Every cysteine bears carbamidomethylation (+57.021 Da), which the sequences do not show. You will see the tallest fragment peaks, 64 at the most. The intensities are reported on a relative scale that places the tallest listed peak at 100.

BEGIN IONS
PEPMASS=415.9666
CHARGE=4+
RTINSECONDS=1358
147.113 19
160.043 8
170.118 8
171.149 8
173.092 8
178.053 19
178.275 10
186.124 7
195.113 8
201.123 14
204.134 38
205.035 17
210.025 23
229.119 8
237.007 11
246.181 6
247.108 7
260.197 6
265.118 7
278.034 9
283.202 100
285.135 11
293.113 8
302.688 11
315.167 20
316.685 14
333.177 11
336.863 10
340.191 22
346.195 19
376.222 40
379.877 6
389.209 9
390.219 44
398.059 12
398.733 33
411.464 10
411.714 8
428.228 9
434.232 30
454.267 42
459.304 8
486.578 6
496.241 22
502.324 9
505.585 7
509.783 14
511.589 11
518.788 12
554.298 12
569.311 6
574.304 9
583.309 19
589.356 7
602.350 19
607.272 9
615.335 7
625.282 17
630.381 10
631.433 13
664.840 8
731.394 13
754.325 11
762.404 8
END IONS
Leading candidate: RRFTAFKEEYEGK
Conf.: 99%
Other candidates: none close
Modifications: none
Matched intensity: 40%
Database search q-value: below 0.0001
Protein match: Cleavage stimulation factor subunit 3 (CSTF3, Q12996)
Location: 507-519
Protein's organism: Homo sapiens
Precursor neutral mass: 1659.837 Da
Ions assigned:
| m/z | ion |
|---|---|
| 147.113 | y1 |
| 186.124 | y2-18 |
| 204.134 | y2 |
| 315.167 | y3-18 |
| 316.685 | b5^2 |
| 333.177 | y3 |
| 346.195 | b8^3 |
| 389.209 | b9^3 |
| 390.219 | b6^2 |
| 411.464 | p-18^4 |
| 411.714 | p-17^4 |
| 454.267 | b7^2 |
| 486.578 | b11^3 |
| 496.241 | y4 |
| 505.585 | b12^3 |
| 509.783 | b8-18^2 |
| 518.788 | b8^2 |
| 574.304 | b9-18^2 |
| 583.309 | b9^2 |
| 607.272 | y5-18 |
| 615.335 | b5-17 |
| 625.282 | y5 |
| 664.840 | b10^2 |
| 754.325 | y6 |
| 762.404 | b6-17 |

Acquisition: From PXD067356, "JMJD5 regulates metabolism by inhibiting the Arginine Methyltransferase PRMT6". The study's record names Homo sapiens and Mus musculus. Proteolysis was carried out with trypsin. The instrument was Orbitrap Fusion Lumos, and the fragmentation method was HCD.